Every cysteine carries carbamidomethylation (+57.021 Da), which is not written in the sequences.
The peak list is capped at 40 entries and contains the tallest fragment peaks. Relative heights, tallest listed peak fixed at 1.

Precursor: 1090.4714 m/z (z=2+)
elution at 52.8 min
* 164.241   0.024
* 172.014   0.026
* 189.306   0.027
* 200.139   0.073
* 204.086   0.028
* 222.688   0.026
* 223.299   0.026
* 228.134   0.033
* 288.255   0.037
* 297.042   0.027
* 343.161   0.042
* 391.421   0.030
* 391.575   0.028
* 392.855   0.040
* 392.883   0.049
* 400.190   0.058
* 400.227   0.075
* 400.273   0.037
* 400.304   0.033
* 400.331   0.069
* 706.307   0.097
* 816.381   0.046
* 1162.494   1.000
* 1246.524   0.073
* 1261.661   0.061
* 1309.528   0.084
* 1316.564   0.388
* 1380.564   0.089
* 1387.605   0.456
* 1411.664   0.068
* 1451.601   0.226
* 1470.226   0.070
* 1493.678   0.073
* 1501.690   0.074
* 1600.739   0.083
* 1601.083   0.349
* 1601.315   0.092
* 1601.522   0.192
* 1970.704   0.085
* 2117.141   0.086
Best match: NIDGTDIAAM[Oxidation]PETEWQGCR
Match confidence: fairly confident
Theoretical neutral mass: 2178.9310 Da | Mass error: -1.3 ppm | Bonds covered: 7 of 18 | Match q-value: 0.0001 | Observed mass: 2178.928 Da
Fragment assignments:
ion	m/z
a2	200.14
b2	228.13
b3	343.16
y5	706.31
y9	1162.49
y10	1309.53
y11-CH4SO	1316.56
y11	1380.56
y12-CH4SO	1387.61
y12	1451.60

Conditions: The sample analysed here came from Schistosoma mansoni. Experimental condition: material: esophageal fragment of adult worm; time: adult, 45 days after mouse infection. The proteins had been digested by trypsin. The instrument in this experiment was Q Exactive HF.